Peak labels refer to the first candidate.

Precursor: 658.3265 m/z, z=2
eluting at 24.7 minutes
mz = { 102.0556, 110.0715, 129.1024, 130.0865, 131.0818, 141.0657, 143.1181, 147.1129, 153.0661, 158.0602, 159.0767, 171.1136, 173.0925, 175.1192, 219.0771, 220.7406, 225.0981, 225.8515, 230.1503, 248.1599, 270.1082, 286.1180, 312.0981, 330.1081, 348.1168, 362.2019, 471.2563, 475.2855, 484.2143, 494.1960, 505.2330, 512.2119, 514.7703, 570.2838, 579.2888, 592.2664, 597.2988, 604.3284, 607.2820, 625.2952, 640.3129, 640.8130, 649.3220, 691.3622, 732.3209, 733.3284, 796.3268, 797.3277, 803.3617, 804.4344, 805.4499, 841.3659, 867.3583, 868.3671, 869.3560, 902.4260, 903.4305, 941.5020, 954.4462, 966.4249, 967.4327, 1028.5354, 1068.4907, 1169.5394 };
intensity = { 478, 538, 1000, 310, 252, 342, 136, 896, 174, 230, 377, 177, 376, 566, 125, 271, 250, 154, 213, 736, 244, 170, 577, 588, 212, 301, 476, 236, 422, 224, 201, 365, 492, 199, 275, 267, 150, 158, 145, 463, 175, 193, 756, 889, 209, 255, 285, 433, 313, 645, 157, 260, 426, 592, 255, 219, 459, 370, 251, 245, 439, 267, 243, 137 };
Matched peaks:
  102.06 imm. E
  110.07 imm. H
  129.10 y1-18
  130.09 y1-17
  131.08 a2
  141.07 b2-18
  147.11 y1
  159.08 b2
  225.10 SH internal
  230.15 y2-18
  248.16 y2
  270.11 b3-18
  362.20 y3
  471.26 y8^2
  475.29 y4
  484.21 a5
  494.20 b5-18
  512.21 b5
  514.77 y9^2
  570.28 y10-18^2
  579.29 y10^2
  597.30 a6
  604.33 y5
  607.28 b6-18
  625.30 b6
  649.32 precursor-18^2
  691.36 y6
  804.43 y7
  841.37 b8
  941.50 y8
  954.45 b9
  1028.54 y9
  1068.49 b10
  1169.54 b11
Match: GTESHLSELNTK
How sure: 99%
Close rivals: -
Molecular formula: C54H90N16O22; Calculated mass: 1314.6416 Da; Intensity explained: 60%; Bonds covered: 10 of 11; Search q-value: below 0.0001; Protein: Golgin subfamily A member 4 (GOLGA4, Q13439); Residues: 1669-1680; Protein's organism: Homo sapiens; Residues the ladder does not order: G1-T2

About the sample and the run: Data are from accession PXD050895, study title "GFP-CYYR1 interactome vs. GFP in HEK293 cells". Organism: Homo sapiens. Conditions of this sample: strain: HEK293; material: cell lysate; extract: GFP-Trap affinity pull-down. Digestion: trypsin. How were the spectra acquired? On Q Exactive HF-X, using HCD.